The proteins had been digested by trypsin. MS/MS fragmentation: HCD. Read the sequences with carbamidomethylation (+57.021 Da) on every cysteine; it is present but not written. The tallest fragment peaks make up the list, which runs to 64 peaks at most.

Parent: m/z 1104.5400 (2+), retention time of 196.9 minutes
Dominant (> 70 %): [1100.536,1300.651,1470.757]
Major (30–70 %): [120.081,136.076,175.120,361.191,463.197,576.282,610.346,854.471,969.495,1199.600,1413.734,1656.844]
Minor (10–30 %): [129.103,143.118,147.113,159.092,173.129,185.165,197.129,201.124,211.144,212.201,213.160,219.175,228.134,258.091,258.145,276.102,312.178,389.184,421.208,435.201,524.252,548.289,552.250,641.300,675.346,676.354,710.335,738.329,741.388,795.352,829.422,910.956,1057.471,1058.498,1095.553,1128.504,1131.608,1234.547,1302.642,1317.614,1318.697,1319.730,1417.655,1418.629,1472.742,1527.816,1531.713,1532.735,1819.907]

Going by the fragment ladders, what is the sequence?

Since the precursor at m/z 1104.5400 has charge 2+, its neutral mass is 2207.065 Da.

For the y series, read from the C-terminus and start from water plus a proton (19.018):
y1 175.120: +156.102 = R
y2 312.178: +137.058 = H
y? 610.346: +298.168 = a gap, left open
y? 741.388: +131.042 = M
y? 854.471: +113.083 = L/I
y? 969.495: +115.024 = D
y? 1100.536: +131.041 = M
y? 1199.600: +99.064 = V
y? 1300.651: +101.051 = T
y? 1413.734: +113.083 = L/I
y? 1470.757: +57.023 = G
y? 1656.844: +186.087 = W
y? 1819.907: +163.063 = Y
MH+ - last y ion: 388.17 = a gap, left open

The b series is read from the N-terminus and starts from a proton (1.007):
b? 276.102: +275.095 = possibly M(+15.99) + Q
b? 389.184: +113.082 = L/I
b? 552.250: +163.066 = Y
b? 738.329: +186.079 = W
b? 795.352: +57.023 = G

From these steps alone: {275.095}LYWGLTVMDLM{298.168}HR. L is written for L/I.

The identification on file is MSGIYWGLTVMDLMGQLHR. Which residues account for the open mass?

Gap 275.095 -> MSG (275.094)
Gap 298.168 -> GQL (298.164)
Peptide mass: 2207.069 Da (calculated).

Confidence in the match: confident
Peaks accounted for:
y1	175.120
y2	312.178
y5	610.346
y6	741.388
y7	854.471
y8	969.495
y9	1100.536
y10	1199.600
y11	1300.651
y12	1413.734
y13	1470.757
y14	1656.844
y15	1819.907
b3	276.102
b4	389.184
b5	552.250
b6	738.329
b7	795.352
b3-H2O	258.091
a4	361.191
a5	524.252
a6	710.335
int(TV-CO)	173.129
int(TV)	201.124
int(SGI)	258.145
int(SGIY)	421.208
Imm-Y	136.076
Imm-W	159.092